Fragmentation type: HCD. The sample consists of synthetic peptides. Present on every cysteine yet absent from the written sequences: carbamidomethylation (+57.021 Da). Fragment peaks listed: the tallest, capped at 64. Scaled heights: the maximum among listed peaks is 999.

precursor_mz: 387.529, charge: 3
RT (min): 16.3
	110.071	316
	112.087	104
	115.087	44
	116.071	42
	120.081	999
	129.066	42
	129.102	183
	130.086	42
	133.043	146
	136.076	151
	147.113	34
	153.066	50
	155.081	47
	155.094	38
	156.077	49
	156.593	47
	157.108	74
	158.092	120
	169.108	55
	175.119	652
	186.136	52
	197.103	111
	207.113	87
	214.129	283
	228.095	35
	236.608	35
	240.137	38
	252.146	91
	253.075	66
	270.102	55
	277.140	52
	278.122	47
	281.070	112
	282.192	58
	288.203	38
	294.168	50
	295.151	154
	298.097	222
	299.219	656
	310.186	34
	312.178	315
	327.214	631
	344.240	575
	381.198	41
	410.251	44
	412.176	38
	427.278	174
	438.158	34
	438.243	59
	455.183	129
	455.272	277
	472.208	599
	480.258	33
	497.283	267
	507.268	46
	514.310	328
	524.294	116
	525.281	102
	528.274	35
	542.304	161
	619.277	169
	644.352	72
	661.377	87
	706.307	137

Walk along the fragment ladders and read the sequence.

Given a precursor m/z of 387.529 and a charge of 3+, the neutral mass equals 1159.565 Da.

y ladder as read from the C-terminus, with water plus a proton (19.018) as the base:
y1 175.119: +156.101 = R
y2 312.178: +137.059 = H
y3 472.208: +160.030 = C(+57.02)
y4 619.277: +147.069 = F
y5 706.307: +87.030 = S
Beyond the last y ion, up to the whole peptide (MH+): 454.27 = a stretch that the mass alone does not identify

Take a proton (1.007) as the start and read the b series from the N-terminus:
b2 214.129: +213.122 = tentatively G + R, or N + V, order unknown
b3 327.214: +113.085 = L/I
b4 455.272: +128.058 = Q
b5 542.304: +87.032 = S

Sequence with mass gaps: [213.122]LQSFCHR. L = Leu or Ile.

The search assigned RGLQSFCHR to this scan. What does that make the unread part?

Gap 213.122 -> RG (213.123)
Whole peptide: calculated 1159.567 Da, measured 1159.565.

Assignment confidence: high
Identified fragments:
ion	m/z
imm H	110.071
imm R-17	112.087
imm F	120.081
imm C(cam)	133.043
y2^2+	156.593
y1-18	157.108
y1-17	158.092
y1	175.119
a2	186.136
b2-17	197.103
b2	214.129
y3-17^2+	228.095
y3^2+	236.608
int CH-28	270.102
y2-18	294.168
y2-17	295.151
int CH	298.097
a3	299.219
b3-17	310.186
y2	312.178
b3	327.214
a4	427.278
b4-17	438.243
y3-17	455.183
b4	455.272
y3	472.208
a5	514.310
b5-18	524.294
b5-17	525.281
b5	542.304
y4	619.277
y5	706.307